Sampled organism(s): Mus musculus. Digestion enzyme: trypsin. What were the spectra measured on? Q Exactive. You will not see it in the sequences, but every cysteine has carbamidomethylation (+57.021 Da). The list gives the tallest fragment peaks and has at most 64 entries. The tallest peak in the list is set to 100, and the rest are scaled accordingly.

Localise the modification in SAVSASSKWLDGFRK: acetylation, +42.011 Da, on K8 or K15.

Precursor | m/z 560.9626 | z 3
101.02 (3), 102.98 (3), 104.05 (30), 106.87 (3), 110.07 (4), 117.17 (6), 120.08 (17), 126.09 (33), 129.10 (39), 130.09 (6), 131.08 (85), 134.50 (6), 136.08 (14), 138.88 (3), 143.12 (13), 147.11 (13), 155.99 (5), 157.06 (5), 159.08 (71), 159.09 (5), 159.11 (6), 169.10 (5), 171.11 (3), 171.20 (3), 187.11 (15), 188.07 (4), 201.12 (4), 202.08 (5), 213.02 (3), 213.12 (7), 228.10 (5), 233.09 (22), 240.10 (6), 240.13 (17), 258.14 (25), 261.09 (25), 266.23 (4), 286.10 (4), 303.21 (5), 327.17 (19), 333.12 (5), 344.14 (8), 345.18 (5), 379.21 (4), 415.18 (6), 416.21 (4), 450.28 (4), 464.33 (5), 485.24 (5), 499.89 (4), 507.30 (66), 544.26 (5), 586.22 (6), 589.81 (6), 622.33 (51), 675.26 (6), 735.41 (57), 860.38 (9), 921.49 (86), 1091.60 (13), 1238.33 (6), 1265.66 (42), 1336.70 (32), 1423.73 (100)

The site that agrees with y4 at 507.30, y6 at 735.41 and y7 at 921.49 is K8 and not K15. With the modification at K8, the peptide reads SAVSASSK[Acetyl]WLDGFRK.

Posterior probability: 0.99
Explained peaks: immonium F = 120.08 | immonium K(ac)-NH3 = 126.09 | y1-H2O = 129.10 | y1-NH3 = 130.09 | a2 = 131.08 | immonium K(ac) = 143.12 | y1 = 147.11 | b2 = 159.08 | immonium W = 159.09 | int VS-CO = 159.11 | int VS-H2O = 169.10 | int AV = 171.11 | int VS = 187.11 | b3-H2O = 240.13 | b3 = 258.14 | y2 = 303.21 | b4-H2O = 327.17 | b4 = 345.18 | b5 = 416.21 | y3 = 450.28 | b6-H2O = 485.24 | y4 = 507.30 | y9++ = 589.81 | y5 = 622.33 | y6 = 735.41 | y7 = 921.49 | y8 = 1091.60 | y10 = 1265.66 | y11 = 1336.70 | y12 = 1423.73